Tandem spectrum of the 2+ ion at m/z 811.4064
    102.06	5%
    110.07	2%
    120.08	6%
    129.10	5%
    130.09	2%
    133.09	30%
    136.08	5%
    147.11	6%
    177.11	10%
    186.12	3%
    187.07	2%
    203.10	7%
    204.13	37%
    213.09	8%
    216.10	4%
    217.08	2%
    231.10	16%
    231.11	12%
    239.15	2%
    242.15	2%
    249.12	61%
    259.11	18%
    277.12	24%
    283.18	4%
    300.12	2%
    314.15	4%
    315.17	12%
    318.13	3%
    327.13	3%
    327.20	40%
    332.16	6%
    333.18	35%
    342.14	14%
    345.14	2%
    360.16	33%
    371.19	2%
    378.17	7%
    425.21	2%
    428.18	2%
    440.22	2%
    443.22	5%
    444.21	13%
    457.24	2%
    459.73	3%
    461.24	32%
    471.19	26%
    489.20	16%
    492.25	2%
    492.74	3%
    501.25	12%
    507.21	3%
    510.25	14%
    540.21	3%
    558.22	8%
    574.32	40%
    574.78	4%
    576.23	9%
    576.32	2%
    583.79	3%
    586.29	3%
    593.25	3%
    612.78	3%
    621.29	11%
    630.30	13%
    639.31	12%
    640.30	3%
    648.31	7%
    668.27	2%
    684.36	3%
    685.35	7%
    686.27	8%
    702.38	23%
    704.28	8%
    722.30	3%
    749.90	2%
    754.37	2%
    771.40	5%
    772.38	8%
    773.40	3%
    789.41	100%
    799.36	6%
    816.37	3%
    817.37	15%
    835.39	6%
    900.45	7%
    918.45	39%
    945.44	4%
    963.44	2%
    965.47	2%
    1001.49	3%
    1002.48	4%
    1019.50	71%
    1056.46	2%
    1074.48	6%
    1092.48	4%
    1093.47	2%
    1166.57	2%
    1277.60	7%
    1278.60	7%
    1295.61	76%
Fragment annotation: y1 at 147.11; y2 at 204.13; y3 at 333.18; y4 at 461.24; y5 at 574.32; y6 at 702.38; y7 at 789.41; y8 at 918.45; y8²⁺ at 459.73; y9 at 1019.50; y9²⁺ at 510.25; y10 at 1166.57; y10²⁺ at 583.79; y11 at 1295.61; y11²⁺ at 648.31; y1-H2O at 129.10; y1-NH3 at 130.09; y2-H2O at 186.12; y3-H2O at 315.17; y4-H2O at 443.22; y4-NH3 at 444.21; y6-H2O at 684.36; y6-NH3 at 685.35; y7-H2O at 771.40; y7-NH3 at 772.38; y8-H2O at 900.45; y9-H2O at 1001.49; y9-NH3 at 1002.48; y9-H2O²⁺ at 501.25; y10-H2O²⁺ at 574.78; y11-H2O at 1277.60; y11-H2O²⁺ at 639.31; internal EG at 187.07; internal TE-CO at 203.10; internal TE-H2O at 213.09; internal SQ at 216.10; internal ES at 217.08; internal TE at 231.10; internal FT-H2O at 231.11; internal QL at 242.15; internal FT at 249.12; internal EF-H2O at 259.11; internal EF at 277.12; internal TES-H2O at 300.12; internal TES at 318.13; internal ESQ-H2O at 327.13; internal ESQ at 345.14; internal EFT-H2O at 360.16; internal LQE at 371.19; internal EFT at 378.17; internal SQLQ at 457.24; Imm-E at 102.06; Imm-F at 120.08; y11-H2O M+1 at 1278.60
Ranking: {"[Acetyl]-KREFTESQLQEGK": "90%"}
Mods: acetylation on the N-terminus
Calculated monoisotopic mass: 1620.8107 Da
Intensity explained: 73%
Organism: Homo sapiens
Measured neutral mass: 1620.798 Da
Order taken from the database: K1-R2

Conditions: The sample analysed here came from Homo sapiens. FFPE tissue protein extraction, FASP digestion, super-SILAC spike-in, SAX fractionation into 6 fractions, LC-MS/MS on Q Exactive. Recorded for this sample: material: FFPE prostate tissue; extract: whole cell protein extract; method: super-SILAC spike-in, SAX fractionation, Q Exactive. The data were collected using HCD fragmentation.